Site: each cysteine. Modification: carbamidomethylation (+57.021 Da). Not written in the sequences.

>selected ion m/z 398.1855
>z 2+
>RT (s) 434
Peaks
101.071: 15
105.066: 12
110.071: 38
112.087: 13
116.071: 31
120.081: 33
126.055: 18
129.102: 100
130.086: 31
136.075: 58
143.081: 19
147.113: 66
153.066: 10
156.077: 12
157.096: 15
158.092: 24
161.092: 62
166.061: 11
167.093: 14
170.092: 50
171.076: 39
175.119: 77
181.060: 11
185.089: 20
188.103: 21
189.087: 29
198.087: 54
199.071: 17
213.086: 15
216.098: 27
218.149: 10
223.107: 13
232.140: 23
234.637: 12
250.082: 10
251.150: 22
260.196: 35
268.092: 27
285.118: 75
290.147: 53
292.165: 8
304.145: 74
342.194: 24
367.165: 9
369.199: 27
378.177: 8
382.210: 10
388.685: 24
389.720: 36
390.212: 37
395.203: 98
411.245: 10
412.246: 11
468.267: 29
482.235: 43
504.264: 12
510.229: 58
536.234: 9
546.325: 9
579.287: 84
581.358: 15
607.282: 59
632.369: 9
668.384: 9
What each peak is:
* 175.119 = y1
* 232.140 = y2
* 395.203 = y3
* 510.229 = y4
* 607.282 = y5
* 304.145 = y5(2+)
* 189.087 = b2
* 158.092 = y1-17
* 378.177 = y3-17
* 171.076 = b2-18
* 161.092 = a2
* 112.087 = imm(R-17)
* 136.075 = imm(Y)
ID: TSPDYGR
Estimated confidence: 99%
Formula: C33H50N10O13
Monoisotopic mass: 794.3559 Da
Share of listed intensity explained: 32%
Bond coverage: 5 of 6
Neutral mass: 794.356 Da
Residues whose order the peaks leave open: T1-S2

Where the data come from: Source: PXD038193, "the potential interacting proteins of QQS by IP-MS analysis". Biological source: Arabidopsis thaliana. Sample conditions: material: anthers; time: flower stage 12-15; genotype: wild type; extract: anti-FLAG immunoprecipitation. The digest was prepared with trypsin. The spectra come from LTQ, and fragmentation was by HCD.